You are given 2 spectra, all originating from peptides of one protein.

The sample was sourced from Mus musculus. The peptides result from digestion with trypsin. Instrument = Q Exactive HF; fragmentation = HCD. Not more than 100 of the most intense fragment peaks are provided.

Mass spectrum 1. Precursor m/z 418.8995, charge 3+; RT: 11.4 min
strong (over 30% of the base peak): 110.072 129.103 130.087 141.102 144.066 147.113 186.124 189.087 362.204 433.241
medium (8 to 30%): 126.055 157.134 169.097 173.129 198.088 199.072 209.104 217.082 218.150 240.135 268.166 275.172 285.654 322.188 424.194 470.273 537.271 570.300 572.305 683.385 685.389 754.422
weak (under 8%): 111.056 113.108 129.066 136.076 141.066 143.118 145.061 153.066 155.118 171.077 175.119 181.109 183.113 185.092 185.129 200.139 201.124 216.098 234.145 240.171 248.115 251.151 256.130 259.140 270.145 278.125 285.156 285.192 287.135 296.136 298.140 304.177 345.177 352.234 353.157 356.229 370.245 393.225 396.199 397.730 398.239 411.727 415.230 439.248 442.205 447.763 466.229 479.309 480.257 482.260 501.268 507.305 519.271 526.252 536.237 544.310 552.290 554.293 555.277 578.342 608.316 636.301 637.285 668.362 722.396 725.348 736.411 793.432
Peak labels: [(147.113, "y1 +K"), (218.150, "y2 +A"), (275.172, "y3 +G"), (362.204, "y4 +S"), (433.241, "y5 +A"), (570.300, "y6 +H"), (285.654, "y6^2+"), (683.385, "y7 +L"), (754.422, "y8 +A"), (470.273, "y9^2+ +K[Carbamidomethyl]"), (217.082, "b2 +DT"), (501.268, "b4 +VK[Carbamidomethyl]"), (572.305, "b5 +A"), (685.389, "b6 +L"), (411.727, "b7^2+ +H"), (519.271, "b10^2+ +ASG"), (129.103, "y1-18"), (130.087, "y1-17"), (200.139, "y2-18"), (201.124, "y2-17"), (345.177, "y4-17"), (415.230, "y5-18"), (552.290, "y6-18"), (736.411, "y8-18"), (199.072, "b2-18"), (298.140, "b3-18"), (554.293, "b5-18"), (555.277, "b5-17"), (668.362, "b6-17"), (189.087, "a2"), (544.310, "a5"), (129.066, "internal-GA"), (145.061, "internal-SG"), (157.134, "internal-AL-28"), (181.109, "internal-HA-28"), (185.129, "internal-AL"), (198.088, "internal-ASG-18"), (209.104, "internal-HA"), (216.098, "internal-ASG"), (251.151, "internal-LH"), (278.125, "internal-HAS-18"), (285.192, "internal-VK[Carbamidomethyl]"), (287.135, "internal-ASGA"), (296.136, "internal-HAS"), (322.188, "internal-ALH"), (353.157, "internal-HASG"), (356.229, "internal-VK[Carbamidomethyl]A"), (370.245, "internal-K[Carbamidomethyl]AL"), (393.225, "internal-ALHA"), (507.305, "internal-K[Carbamidomethyl]ALH"), (110.072, "immonium H")]
Candidate: DTVK[Carbamidomethyl]ALHASGAK
Est. probability: 90%
Other candidates: -

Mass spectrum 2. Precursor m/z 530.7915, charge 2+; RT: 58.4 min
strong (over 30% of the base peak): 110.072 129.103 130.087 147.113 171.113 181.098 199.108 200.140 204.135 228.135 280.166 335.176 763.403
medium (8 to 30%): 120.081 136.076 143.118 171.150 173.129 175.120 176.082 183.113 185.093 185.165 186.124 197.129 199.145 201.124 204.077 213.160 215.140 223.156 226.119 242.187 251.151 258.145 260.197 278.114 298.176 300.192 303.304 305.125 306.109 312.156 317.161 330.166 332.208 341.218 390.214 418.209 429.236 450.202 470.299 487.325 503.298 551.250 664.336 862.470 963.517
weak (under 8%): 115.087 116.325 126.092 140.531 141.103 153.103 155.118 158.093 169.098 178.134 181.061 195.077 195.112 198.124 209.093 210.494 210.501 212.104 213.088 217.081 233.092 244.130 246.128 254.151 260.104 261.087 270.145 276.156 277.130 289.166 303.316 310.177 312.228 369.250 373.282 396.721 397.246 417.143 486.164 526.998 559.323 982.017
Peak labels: [(147.113, "y1 +K"), (204.135, "y2 +G"), (335.176, "y3 +M"), (450.202, "y4 +D"), (551.250, "y5 +T"), (664.336, "y6 +L"), (763.403, "y7 +V"), (862.470, "y8 +V"), (963.517, "y9 +T"), (199.108, "b2 +PT"), (298.176, "b3 +V"), (397.246, "b4 +V"), (129.103, "y1-18"), (130.087, "y1-17"), (186.124, "y2-18"), (181.098, "b2-18"), (280.166, "b3-18"), (171.113, "a2"), (369.250, "a4"), (300.192, "internal-TVV"), (312.156, "internal-LTD-18"), (312.228, "internal-VVL"), (330.166, "internal-LTD"), (429.236, "internal-VLTD")]
Candidate: PTVVLTDMGK
Est. probability: 99%
Other candidates: -

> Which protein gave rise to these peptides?
Carbonyl reductase [NADPH] 2 (Cbr2, P08074).

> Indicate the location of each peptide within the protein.
DTVKALHASGAK (22-33), PTVVLTDMGK (179-188).

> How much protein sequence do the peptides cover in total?
In residues: 22 of 244, or 9%.